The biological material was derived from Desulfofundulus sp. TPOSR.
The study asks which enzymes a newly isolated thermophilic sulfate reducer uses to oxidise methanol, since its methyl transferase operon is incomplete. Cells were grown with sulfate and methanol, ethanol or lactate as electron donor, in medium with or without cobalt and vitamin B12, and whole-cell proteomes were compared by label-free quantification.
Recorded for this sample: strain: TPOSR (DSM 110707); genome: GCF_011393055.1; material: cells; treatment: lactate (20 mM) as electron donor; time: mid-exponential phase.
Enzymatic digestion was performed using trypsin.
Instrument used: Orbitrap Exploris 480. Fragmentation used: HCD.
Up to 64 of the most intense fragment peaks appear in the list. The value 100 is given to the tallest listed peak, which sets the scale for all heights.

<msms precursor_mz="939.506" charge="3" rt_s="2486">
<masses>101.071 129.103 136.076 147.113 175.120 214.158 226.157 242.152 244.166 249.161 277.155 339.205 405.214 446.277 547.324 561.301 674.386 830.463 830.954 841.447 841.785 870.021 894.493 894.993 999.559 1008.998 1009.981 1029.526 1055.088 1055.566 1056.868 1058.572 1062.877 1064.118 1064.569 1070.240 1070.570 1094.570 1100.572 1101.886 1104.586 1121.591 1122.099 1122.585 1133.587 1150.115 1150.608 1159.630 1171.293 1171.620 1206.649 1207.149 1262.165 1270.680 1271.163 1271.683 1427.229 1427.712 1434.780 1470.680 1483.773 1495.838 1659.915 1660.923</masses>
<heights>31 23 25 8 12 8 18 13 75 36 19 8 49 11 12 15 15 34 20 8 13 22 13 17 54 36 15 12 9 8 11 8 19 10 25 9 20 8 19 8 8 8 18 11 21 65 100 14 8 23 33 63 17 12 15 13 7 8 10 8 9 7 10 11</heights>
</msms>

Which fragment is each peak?
m/z 175.120: y1 +R
m/z 561.301: y5
m/z 674.386: y6 +I
m/z 1159.630: y11
m/z 1434.780: y13 +FQ
m/z 1659.915: y15 +PK
m/z 830.463: y15++
m/z 894.493: y17++ +GA
m/z 999.559: y19++ +PI
m/z 1121.591: y21++ +DE
m/z 1150.115: y22++ +G
m/z 1206.649: y23++ +I
m/z 1270.680: y24++ +Q
m/z 277.155: b2 +YL
m/z 405.214: b3 +Q
m/z 1029.526: b9
m/z 1055.088: y20-H2O++
m/z 1055.566: y20-NH3++
m/z 1262.165: y24-NH3++
m/z 249.161: a2
m/z 242.152: internal IGA
m/z 339.205: internal PIGA
m/z 101.071: imm(Q)
m/z 136.076: imm(Y)
m/z 894.993: y17++ iso1
m/z 1122.099: y21++ iso1
m/z 1150.608: y22++ iso1
m/z 1207.149: y23++ iso1
m/z 1660.923: y15 iso1

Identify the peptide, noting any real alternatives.
1. YLQIGDEPIGAPKFQTGDIVIALSDR - very high

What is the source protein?
2-oxoglutarate ferredoxin oxidoreductase subunit gamma (SAMN02745219_02102, A0A1M6HU81, Desulfofundulus thermosubterraneus), residues 53 to 78.

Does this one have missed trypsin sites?
Uncut after K13; total 1.

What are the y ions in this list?
y1, y5, y6, y11, y13, y15, y17, y19, y21, y22, y23 and y24.

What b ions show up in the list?
b2, b3 and b9.